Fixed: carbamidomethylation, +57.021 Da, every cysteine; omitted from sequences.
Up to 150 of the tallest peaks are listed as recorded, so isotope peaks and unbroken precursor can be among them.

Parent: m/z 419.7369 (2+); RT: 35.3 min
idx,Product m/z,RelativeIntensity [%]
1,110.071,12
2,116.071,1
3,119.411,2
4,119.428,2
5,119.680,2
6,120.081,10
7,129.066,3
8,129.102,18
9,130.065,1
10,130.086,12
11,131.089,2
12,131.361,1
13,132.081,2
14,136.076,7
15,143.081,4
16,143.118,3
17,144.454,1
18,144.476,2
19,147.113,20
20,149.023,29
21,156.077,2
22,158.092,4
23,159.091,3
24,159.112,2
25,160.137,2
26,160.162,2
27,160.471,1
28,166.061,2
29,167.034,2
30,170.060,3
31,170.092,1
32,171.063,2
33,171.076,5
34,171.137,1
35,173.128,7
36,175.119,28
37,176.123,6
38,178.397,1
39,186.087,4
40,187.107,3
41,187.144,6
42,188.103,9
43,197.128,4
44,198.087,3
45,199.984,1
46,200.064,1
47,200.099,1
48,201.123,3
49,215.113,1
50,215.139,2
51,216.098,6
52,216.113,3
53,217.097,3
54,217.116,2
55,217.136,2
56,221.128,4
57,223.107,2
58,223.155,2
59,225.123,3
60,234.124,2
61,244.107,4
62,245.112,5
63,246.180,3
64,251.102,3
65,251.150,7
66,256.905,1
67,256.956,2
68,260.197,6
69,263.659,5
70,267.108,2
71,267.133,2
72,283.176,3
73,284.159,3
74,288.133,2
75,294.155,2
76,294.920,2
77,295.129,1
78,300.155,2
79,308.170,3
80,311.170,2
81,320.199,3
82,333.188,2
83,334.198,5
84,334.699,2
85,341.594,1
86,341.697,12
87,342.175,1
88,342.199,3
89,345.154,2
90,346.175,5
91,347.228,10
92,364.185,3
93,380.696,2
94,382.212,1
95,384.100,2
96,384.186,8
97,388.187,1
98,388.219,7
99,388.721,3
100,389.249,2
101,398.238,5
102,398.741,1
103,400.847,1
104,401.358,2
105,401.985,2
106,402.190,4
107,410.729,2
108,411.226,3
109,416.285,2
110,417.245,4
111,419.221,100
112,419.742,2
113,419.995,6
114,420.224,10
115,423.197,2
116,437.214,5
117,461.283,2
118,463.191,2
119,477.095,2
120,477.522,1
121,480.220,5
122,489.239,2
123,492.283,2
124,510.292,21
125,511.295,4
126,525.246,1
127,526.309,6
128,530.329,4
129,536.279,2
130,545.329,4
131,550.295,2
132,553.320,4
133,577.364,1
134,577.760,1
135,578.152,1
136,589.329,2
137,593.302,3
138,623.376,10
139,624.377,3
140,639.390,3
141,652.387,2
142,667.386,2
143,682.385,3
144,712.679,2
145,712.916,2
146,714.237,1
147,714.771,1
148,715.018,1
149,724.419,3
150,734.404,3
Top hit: NTIYSIK
P(correct): 99%
Modified residues: none
Elemental formula: C38H63N9O12
Precursor mass error: -0.4 ppm
Explained intensity: 22%
Bond coverage: 6 of 6
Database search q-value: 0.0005
Protein's organism: Phaffia rhodozyma
Fragment assignments:
ion	m/z
y1	147.113
y2	260.197
y3	347.228
y4	510.292
y5	623.376
y6	724.419
b2	216.098
y1-H2O	129.102
y1-NH3	130.086
y4-H2O	492.283
b2-H2O	198.087
b3-H2O	311.170
a2	188.103
precursor-H2O 2+	410.729
precursor-NH3 2+	411.226
internal-IYS-H2O	346.175
internal-IYS	364.185
immonium Y	136.076
y1-NH3 isotope	131.089
y4 isotope	511.295
y5 isotope	624.377

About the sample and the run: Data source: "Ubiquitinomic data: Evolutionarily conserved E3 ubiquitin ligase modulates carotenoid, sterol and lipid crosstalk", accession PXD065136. Taxon: Phaffia rhodozyma. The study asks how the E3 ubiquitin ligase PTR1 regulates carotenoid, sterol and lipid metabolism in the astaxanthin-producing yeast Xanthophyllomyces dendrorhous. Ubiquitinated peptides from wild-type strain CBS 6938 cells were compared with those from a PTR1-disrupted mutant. The sample: strain: CBS 6938; material: cells; time: 12 h culture; extract: K-ε-GG ubiquitin remnant peptide enrichment. Digestion enzyme: trypsin. Instrument: Q Exactive HF-X, HCD.